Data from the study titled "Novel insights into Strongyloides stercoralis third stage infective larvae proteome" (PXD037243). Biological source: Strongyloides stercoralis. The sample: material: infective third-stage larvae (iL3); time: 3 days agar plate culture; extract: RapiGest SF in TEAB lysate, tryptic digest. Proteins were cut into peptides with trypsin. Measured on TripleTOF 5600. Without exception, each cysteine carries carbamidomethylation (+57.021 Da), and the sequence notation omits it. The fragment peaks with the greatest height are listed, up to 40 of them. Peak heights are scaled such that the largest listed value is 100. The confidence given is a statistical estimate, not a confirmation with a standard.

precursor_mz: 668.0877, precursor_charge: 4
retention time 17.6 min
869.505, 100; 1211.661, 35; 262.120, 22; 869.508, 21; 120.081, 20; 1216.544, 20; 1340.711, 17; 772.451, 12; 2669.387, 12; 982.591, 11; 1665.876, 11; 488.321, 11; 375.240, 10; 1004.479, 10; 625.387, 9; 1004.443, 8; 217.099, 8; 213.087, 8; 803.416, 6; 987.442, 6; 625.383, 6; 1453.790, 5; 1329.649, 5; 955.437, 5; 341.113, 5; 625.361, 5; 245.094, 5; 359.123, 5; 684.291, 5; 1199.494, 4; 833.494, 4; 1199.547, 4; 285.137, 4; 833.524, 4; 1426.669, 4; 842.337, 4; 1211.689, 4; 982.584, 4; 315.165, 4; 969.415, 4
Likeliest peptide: FNINFHSGSPDLEGGDIPFHISIR (probable, 90%)
Elemental formula: C121H177N33O36
Mass error: +6.8 ppm
Neutral mass: 2668.322 Da
Marked peaks: y3 +SIR = 375.240 | y4 +I = 488.321 | y5 +H = 625.383 | y6 +F = 772.451 | y7 +P = 869.505 | y8 +I = 982.584 | y11 +GGD = 1211.661 | y12 +E = 1340.711 | y13 +L = 1453.790 | y15 +PD = 1665.876 | y22(3+) = 803.416 | b2 +FN = 262.120 | b9 = 1004.479 | b11 +PD = 1216.544 | b12 +L = 1329.649 | b2-NH3 = 245.094 | b9-NH3 = 987.442 | PD internal = 213.087 | FH internal = 285.137 | EGGD internal = 359.123 | F immonium = 120.081